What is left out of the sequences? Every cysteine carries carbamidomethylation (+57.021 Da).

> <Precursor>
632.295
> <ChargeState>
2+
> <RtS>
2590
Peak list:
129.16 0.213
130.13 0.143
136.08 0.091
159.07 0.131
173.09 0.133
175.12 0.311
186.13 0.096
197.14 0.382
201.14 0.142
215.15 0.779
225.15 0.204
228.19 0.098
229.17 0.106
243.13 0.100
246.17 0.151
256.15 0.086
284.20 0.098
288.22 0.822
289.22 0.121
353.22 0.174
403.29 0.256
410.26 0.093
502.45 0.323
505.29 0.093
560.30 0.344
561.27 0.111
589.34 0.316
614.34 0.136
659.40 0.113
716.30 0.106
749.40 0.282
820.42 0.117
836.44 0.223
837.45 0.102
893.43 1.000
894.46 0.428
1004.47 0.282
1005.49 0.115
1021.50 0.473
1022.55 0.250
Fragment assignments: 175.12 -> y1, 288.22 -> y2, 403.29 -> y3, 589.34 -> y4, 749.40 -> y5, 836.44 -> y6, 893.43 -> y7, 1021.50 -> y8, 243.13 -> b2, 1004.47 -> y8-NH3, 502.45 -> y8-H2O 2+, 225.15 -> b2-H2O, 353.22 -> b3-H2O, 410.26 -> b4-H2O, 215.15 -> a2, 159.07 -> imm. W, 837.45 -> y6 M+1, 894.46 -> y7 M+1, 1005.49 -> y8-NH3 M+1, 1022.55 -> y8 M+1
Likeliest peptide: EIQGSCWDLR
Reliability: confident
Close rivals: n/a
Chemical formula: C53H82N16O18S
Monoisotopic mass: 1262.5714 Da
Explained intensity: 70%
Bonds covered: 8 of 9
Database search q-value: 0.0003
Taxon: Trypanosoma brucei
Precursor neutral mass: 1262.575 Da
Residues the ladder does not order: E1-I2

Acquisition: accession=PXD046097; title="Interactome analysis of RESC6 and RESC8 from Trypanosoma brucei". Sampled organism(s): Trypanosoma brucei. The study asks how the organizer protein RESC14 shapes protein interactions within the RNA editing substrate binding complex in Trypanosoma brucei mitochondria. RESC6 and RESC8 were TurboID-tagged in a RESC14 RNAi background, biotinylated mitochondrial proteins were pulled down with streptavidin, and the parental 29-13 cells served as the negative control. Sample details: strain: procyclic form 29-13; material: mitochondrial extract; extract: streptavidin pulldown of biotinylated proteins; genotype: RESC8-TurboID, RESC14 RNAi. The protease here was trypsin. Measured on Orbitrap Fusion Lumos (HCD). Low-resolution MS/MS; allow 0.5 m/z on fragment masses.